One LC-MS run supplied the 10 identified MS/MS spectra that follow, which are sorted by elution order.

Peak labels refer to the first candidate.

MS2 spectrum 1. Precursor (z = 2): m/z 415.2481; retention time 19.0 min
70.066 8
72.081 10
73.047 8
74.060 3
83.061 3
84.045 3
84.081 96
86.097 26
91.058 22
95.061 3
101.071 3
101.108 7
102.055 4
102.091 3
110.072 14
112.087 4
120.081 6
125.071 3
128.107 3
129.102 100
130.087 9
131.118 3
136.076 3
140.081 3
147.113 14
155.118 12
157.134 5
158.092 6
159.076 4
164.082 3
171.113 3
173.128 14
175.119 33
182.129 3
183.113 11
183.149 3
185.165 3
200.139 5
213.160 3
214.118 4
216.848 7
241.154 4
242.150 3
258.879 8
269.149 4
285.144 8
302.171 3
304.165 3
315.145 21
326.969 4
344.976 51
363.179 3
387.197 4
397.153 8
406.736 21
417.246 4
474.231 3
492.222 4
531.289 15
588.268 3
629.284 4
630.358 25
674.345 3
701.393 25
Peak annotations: y1 +R (175.119) | y2 +E (304.165) | y3 +L (417.246) | y4 +N (531.289) | y5 +V (630.358) | y6 +A (701.393) | b2 +KA (200.139) | y1-NH3 (158.092) | b2-H2O (182.129) | b2-NH3 (183.113) | a1 (101.108) | precursor-NH3++ (406.736) | immonium V (72.081) | immonium E-H2O (84.045) | immonium K-NH3 (84.081) | immonium L/I (86.097) | immonium E (102.055) | immonium R-NH3 (112.087)
Suggested sequence: KAVNLER
Confidence: almost certain, 99%
Formula: C35H64N12O11 | Backbone bonds with an ion: 6 of 6 | Measured neutral mass: 828.482 Da | Order not shown by the fragments: none

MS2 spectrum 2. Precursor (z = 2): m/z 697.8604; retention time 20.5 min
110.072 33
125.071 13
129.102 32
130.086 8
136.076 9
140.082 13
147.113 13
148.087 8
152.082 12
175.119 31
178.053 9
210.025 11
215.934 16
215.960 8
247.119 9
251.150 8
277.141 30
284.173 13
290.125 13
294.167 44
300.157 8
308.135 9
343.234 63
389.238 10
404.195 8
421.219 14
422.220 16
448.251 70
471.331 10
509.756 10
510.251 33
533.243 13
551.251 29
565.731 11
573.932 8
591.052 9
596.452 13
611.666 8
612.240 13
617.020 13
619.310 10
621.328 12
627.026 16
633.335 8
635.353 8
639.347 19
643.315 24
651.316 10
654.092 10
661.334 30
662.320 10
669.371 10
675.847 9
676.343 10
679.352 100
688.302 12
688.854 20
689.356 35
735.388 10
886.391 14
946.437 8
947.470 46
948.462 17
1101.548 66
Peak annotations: y1 +R (175.119) | y4 +SSV (448.251) | y11 (1101.548) | b2 +HR (294.167) | b7 (735.388) | b9 +PD (947.470) | b2-NH3 (277.141) | precursor-H2O++ (688.854) | immonium H (110.072)
Suggested sequence: HRPSTGVPDSSVR
Confidence: highly likely, 90%
Formula: C57H95N21O20 | Backbone bonds with an ion: 4 of 12 | Measured neutral mass: 1393.706 Da | Order not shown by the fragments: H1-R2, P3-V7, P8-D9, S10-V12

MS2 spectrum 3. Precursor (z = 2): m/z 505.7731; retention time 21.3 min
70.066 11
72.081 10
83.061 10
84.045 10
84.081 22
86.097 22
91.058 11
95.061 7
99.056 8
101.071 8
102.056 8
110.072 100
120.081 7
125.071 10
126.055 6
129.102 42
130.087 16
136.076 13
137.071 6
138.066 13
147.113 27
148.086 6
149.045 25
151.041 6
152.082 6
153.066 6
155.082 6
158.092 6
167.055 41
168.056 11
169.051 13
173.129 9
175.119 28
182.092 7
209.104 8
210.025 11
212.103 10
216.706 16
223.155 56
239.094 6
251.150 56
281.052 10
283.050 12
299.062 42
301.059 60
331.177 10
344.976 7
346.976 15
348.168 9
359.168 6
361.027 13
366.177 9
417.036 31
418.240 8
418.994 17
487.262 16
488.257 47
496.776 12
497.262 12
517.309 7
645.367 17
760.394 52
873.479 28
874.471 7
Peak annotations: y1 +R (175.119) | y4 +ATA (418.240) | y5 +V (517.309) | y6 +Q (645.367) | y7 +D (760.394) | y8 +L (873.479) | b2 +HL (251.150) | b3 +D (366.177) | y1-NH3 (158.092) | b3-H2O (348.168) | a2 (223.155) | precursor-NH3++ (497.262) | immonium V (72.081) | immonium Q-NH3 (84.045) | immonium L/I (86.097) | immonium Q (101.071) | immonium H (110.072)
Suggested sequence: HLDQVATAR
Confidence: almost certain, 99%
Formula: C42H71N15O14 | Backbone bonds with an ion: 6 of 8 | Measured neutral mass: 1009.532 Da | Order not shown by the fragments: A6-A8

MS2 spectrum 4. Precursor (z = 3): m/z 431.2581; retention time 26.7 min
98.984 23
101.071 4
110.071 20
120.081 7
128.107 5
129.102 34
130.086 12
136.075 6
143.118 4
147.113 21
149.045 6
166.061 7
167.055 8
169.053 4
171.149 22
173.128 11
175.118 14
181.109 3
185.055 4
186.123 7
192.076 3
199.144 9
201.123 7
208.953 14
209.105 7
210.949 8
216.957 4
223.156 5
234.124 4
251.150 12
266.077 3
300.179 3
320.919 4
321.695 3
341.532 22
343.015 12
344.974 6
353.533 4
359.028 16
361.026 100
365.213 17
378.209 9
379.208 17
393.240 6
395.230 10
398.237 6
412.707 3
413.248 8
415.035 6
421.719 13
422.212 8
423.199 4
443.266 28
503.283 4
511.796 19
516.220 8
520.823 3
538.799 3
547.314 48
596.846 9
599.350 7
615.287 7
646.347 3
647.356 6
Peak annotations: y1 +R (175.118) | y8++ (443.266) | y9++ +H (511.796) | y9+++ (341.532) | y10++ +A (547.314) | y10+++ (365.213) | y11++ +V (596.846) | y11+++ (398.237) | b2 +VV (199.144) | y9-NH3++ (503.283) | y10-NH3++ (538.799) | a2 (171.149) | int(HGVE) (423.199) | immonium H (110.071)
Suggested sequence: VVAHGVEVAVRR
Confidence: highly likely, 90%
Formula: C56H98N20O15 | Backbone bonds with an ion: 5 of 11 | Measured neutral mass: 1290.752 Da | Order not shown by the fragments: G5-R11

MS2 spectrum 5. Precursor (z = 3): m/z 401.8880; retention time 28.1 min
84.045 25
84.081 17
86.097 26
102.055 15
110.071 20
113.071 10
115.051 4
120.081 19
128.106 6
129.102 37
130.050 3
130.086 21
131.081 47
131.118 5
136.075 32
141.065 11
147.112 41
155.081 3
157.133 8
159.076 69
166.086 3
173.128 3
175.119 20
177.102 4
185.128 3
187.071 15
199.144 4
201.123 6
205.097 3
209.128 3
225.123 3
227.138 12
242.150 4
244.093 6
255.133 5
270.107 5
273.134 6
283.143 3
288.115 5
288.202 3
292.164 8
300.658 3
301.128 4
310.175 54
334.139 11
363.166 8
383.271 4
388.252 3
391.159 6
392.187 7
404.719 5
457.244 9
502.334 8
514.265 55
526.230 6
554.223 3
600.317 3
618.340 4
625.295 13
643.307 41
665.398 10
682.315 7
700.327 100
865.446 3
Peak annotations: y1 +K (147.112) | y4 +IGA (388.252) | y8++ (404.719) | y9 +G (865.446) | b2 +LQ (242.150) | y1-H2O (129.102) | y1-NH3 (130.086) | y2-NH3 (201.123) | b2-NH3 (225.123) | immonium Q-NH3 (84.045) | immonium K-NH3 (84.081) | immonium L/I (86.097) | immonium H (110.071)
Suggested sequence: LQPGPADHIGAK
Confidence: highly likely, 90%
Formula: C53H86N16O16 | Backbone bonds with an ion: 5 of 11 | Measured neutral mass: 1202.642 Da | Order not shown by the fragments: L1-Q2, P5-H8, I9-A11

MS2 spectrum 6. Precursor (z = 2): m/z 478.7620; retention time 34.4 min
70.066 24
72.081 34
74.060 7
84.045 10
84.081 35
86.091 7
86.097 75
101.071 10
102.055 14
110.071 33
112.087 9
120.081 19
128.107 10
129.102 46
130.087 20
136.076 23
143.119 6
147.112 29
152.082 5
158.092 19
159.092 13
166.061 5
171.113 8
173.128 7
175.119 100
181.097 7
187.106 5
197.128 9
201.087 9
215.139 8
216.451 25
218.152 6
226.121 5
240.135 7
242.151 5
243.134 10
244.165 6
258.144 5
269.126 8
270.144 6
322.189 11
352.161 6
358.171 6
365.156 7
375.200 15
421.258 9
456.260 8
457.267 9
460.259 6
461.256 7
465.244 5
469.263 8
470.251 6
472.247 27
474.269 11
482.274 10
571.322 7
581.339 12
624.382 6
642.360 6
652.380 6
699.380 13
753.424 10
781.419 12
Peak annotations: y1 +R (175.119) | y3 +AE (375.200) | y4 +P (472.247) | y5 +V (571.322) | y6 +A (642.360) | y7 +G (699.380) | b3 +GSL (258.144) | y1-NH3 (158.092) | y3-NH3 (358.171) | b3-H2O (240.135) | precursor-NH3++ (470.251) | int(LGA) (242.151) | immonium P (70.066) | immonium V (72.081) | immonium E-H2O (84.045) | immonium L/I (86.097) | immonium E (102.055) | immonium R-NH3 (112.087)
Suggested sequence: GSLGAVPAER
Confidence: almost certain, 99%
Formula: C40H69N13O14 | Backbone bonds with an ion: 6 of 9 | Measured neutral mass: 955.509 Da | Order not shown by the fragments: G1-L3, A8-E9

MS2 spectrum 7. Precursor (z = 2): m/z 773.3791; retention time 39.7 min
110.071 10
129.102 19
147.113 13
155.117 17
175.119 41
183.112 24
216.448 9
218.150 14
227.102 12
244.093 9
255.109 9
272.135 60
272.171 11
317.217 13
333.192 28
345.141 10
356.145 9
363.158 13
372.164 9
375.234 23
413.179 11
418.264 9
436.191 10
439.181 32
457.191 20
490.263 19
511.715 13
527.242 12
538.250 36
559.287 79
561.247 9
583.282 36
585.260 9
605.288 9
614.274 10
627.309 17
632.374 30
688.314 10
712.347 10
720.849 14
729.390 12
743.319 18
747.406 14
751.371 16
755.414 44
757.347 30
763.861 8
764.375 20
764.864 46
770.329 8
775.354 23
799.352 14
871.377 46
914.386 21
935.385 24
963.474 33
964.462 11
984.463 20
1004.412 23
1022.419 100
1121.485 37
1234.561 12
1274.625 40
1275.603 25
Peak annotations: y1 +R (175.119) | y6 (632.374) | y7 +D (747.406) | y9 +TD (963.474) | y12 +PVD (1274.625) | b2 +RD (272.135) | b5 +PVD (583.282) | b7 +TD (799.352) | b8 +D (914.386) | y7-H2O (729.390) | b2-NH3 (255.109) | b11-H2O++ (585.260) | precursor-H2O++ (764.375) | precursor-NH3++ (764.864)
Suggested sequence: RDPVDTDDTATALR
Confidence: highly likely, 90%
Formula: C62H104N20O26 | Backbone bonds with an ion: 5 of 13 | Measured neutral mass: 1544.744 Da | Order not shown by the fragments: R1-D2, P3-D5, T6-D7, T9-L13

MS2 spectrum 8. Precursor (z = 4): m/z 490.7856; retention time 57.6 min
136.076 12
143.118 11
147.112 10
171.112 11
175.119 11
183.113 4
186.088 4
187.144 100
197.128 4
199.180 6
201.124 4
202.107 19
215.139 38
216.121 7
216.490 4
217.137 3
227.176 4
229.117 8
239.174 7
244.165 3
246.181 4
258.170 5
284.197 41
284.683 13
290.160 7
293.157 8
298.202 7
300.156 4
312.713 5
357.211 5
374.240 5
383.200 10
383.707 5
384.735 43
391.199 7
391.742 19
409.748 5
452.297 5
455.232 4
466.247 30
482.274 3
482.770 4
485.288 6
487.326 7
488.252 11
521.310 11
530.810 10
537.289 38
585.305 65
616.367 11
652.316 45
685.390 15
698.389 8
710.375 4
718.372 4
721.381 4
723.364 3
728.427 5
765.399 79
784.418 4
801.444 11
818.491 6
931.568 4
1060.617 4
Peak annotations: y1 +K (147.112) | y2 +V (246.181) | y3 +Q (374.240) | y4 +I (487.326) | y4++ (244.165) | y5 +E (616.367) | y7 +GQ (801.444) | b8 (818.491) | b8++ (409.748) | b9 +L (931.568) | b10 +E (1060.617) | b10++ (530.810) | y3-NH3 (357.211) | y7-NH3 (784.418)
Suggested sequence: IKHPTALGLEVGQEIQVK
Confidence: highly likely, 90%
Formula: C88H150N24O26 | Backbone bonds with an ion: 9 of 17 | Measured neutral mass: 1959.113 Da | Order not shown by the fragments: I1-G8, G12-Q13

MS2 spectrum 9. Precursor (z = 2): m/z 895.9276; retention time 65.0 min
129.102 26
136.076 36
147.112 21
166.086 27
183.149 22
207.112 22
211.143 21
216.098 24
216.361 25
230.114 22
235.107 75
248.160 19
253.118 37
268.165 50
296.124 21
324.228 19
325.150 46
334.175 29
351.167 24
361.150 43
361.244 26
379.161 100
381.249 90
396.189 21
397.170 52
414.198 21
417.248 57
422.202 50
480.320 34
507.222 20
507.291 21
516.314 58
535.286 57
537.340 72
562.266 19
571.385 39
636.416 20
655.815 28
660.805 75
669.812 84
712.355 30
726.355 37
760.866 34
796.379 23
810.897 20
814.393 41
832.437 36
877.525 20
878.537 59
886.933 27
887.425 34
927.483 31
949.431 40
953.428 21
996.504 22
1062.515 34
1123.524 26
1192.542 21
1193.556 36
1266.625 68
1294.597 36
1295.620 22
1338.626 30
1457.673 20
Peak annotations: y1 +K (147.112) | y2 +T (248.160) | y8 (949.431) | y9 +I (1062.515) | y10 +M (1193.556) | y11 +T (1294.597) | y12 +Y (1457.673) | y14++ +AV (814.393) | b2 +YA (235.107) | b3 +V (334.175) | y1-H2O (129.102) | a2 (207.112) | immonium Y (136.076)
Suggested sequence: YAVYTMISSHDQFTK
Confidence: almost certain, 99%
Formula: C81H119N19O25S | Backbone bonds with an ion: 9 of 14 | Measured neutral mass: 1789.841 Da | Order not shown by the fragments: S8-F13

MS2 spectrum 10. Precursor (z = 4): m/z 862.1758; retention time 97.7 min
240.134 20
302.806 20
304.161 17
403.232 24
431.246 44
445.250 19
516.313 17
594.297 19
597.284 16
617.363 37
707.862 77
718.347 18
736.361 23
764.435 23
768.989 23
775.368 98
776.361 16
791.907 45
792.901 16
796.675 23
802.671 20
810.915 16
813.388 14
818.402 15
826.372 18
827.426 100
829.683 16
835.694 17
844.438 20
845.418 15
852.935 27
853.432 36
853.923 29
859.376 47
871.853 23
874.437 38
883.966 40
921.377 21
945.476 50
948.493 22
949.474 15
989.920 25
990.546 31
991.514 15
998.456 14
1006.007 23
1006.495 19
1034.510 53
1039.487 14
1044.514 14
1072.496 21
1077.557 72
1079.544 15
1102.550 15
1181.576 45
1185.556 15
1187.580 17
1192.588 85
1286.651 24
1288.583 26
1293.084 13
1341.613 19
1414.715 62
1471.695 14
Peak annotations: y2 +ER (304.161) | y3 +V (403.232) | y4 +L (516.313) | y5 +T (617.363) | y6 +F (764.435) | y7++ +P (431.246) | y9 +SE (1077.557) | y10 +D (1192.588) | y12++ +GW (718.347) | b10 (1187.580) | b10++ (594.297) | b11 +V (1286.651) | b12 +Q (1414.715) | b12++ (707.862) | b14++ +PA (791.907) | b15++ +A (827.426) | b16++ +L (883.966) | b17++ +E (948.493) | b18++ +D (1006.007) | b19++ +G (1034.510) | b24++ (1341.613) | int(PAA) (240.134) | int(PAALED) (597.284)
Suggested sequence: KTVC[Carbamidomethyl]IYGHLDVQPAALEDGWDSEPFTLVER
Confidence: almost certain, 99%
Formula: C154H233N39O49S | Backbone bonds with an ion: 17 of 29 | Measured neutral mass: 3444.674 Da | Order not shown by the fragments: K1-D10, P13-A14, S22-E23, E29-R30

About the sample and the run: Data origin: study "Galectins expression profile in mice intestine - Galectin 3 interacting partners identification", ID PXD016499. Organism of origin: Mus musculus. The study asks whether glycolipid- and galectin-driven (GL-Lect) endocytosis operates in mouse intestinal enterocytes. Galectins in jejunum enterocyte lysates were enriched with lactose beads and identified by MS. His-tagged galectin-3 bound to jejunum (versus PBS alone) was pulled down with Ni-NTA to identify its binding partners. Recorded for this sample: strain: C57BL/6; material: jejunum enterocytes. Digestion of the proteins employed trypsin. Note that fragmentation was by HCD.